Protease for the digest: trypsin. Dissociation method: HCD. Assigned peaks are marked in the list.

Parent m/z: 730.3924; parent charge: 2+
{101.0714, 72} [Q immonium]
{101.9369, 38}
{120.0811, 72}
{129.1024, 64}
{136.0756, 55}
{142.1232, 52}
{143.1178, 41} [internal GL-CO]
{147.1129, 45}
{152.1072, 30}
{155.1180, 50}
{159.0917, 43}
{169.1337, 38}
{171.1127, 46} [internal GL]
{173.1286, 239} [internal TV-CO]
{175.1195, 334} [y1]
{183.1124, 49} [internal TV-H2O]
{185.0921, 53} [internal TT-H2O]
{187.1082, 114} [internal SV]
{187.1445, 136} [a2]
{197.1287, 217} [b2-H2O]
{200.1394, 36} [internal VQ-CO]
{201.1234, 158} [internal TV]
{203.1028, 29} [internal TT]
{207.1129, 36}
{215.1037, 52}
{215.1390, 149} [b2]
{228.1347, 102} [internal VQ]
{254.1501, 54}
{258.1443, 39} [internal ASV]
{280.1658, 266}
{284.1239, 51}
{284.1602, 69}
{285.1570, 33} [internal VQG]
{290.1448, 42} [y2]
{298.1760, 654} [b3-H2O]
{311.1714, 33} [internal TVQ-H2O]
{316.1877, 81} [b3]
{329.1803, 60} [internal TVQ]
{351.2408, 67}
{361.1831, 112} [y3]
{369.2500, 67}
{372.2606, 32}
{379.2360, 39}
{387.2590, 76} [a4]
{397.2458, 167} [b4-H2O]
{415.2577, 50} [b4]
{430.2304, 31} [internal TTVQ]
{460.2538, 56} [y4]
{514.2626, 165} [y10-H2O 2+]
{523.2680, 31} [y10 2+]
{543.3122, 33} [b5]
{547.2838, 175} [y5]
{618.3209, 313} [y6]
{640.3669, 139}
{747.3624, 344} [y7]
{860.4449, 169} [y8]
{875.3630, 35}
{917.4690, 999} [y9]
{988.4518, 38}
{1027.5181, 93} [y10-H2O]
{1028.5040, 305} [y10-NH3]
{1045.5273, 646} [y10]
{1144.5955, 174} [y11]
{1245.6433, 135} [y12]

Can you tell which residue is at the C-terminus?
R (arginine).

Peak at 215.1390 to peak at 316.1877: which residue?
The gap amounts to 101.0487; the matching residue is threonine (T) at residue mass 101.0477.

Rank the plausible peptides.
LTTVQGLEASVADR (99%)

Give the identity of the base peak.
At m/z 917.4690 the ion is y9, which denotes the last 9 residues (GLEASVADR), charge 1+.

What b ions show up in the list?
b2, b3, b4 and b5.